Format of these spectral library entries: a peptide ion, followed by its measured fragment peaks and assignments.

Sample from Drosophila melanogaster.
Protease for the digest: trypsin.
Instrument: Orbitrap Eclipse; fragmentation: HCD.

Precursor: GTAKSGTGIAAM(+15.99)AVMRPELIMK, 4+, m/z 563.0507
[157.133,69]|[159.076,90] <b2>|[159.092,92]|[159.113,367]
[169.133,171]|[170.092,81]|[171.101,75]|[171.113,90]
[173.128,80]|[175.090,78]|[175.119,157]|[183.113,142]
[183.149,68]|[185.128,74]|[185.165,102]|[186.124,64]
[187.108,482]|[187.144,360]|[197.128,123]|[199.181,77]
[200.139,217]|[201.123,414]|[207.113,149]|[212.103,93] <b3-H2O>
[215.139,135]|[216.098,69] <internal GTG>|[228.134,173]|[229.118,95]
[233.165,141]|[235.107,92]|[242.150,64] <internal GIA>|[260.143,62] <y2-H2O>
[278.154,491] <y2>|[303.214,69]|[304.165,68]|[373.215,108]
[391.238,87] <y3>|[431.225,154]|[475.004,104]|[484.251,65] <b6-H2O>
[502.262,135] <b6>|[509.283,75] <y8(2+)>|[520.350,81]|[544.309,94]
[558.817,133] <y9(2+)>|[587.350,130]|[602.333,553]|[615.345,84]
[621.129,64]|[621.380,109]|[622.376,103]|[624.310,130]
[642.320,308] <b8-H2O>|[650.876,104]|[660.331,999] <b8>|[667.853,523] <y11(2+)>
[670.160,226]|[670.411,283]|[686.387,113]|[686.897,100]
[701.396,99]|[703.371,574] <y12(2+)>|[730.411,78] <y6>|[736.919,489]
[738.890,719] <y13(2+)>|[739.741,116]|[740.074,190]|[745.421,76] <a9>
[751.431,68]|[755.405,140] <b9-H2O>|[773.417,592] <b9>|[793.383,139]
[800.480,83]|[813.426,149]|[827.837,300]|[831.384,68]
[844.450,156] <b10>|[860.858,139]|[861.194,251]|[892.450,118]
[893.210,218]|[902.419,66]|[915.489,97] <b11>|[926.513,162]
[944.467,144]|[973.461,136]|[1015.506,139]|[1017.551,107] <y8>
[1029.556,126]|[1057.552,276]|[1086.542,186]|[1100.593,105]
[1116.624,61] <y9>|[1128.589,202]|[1171.631,140]|[1188.595,91]
[1199.626,258]|[1203.656,167]|[1259.632,92]|[1330.663,138]
How sure: high
Lower-ranked matches: GTAKSGTGIAAMAVM(+15.99)RPELIMK, very low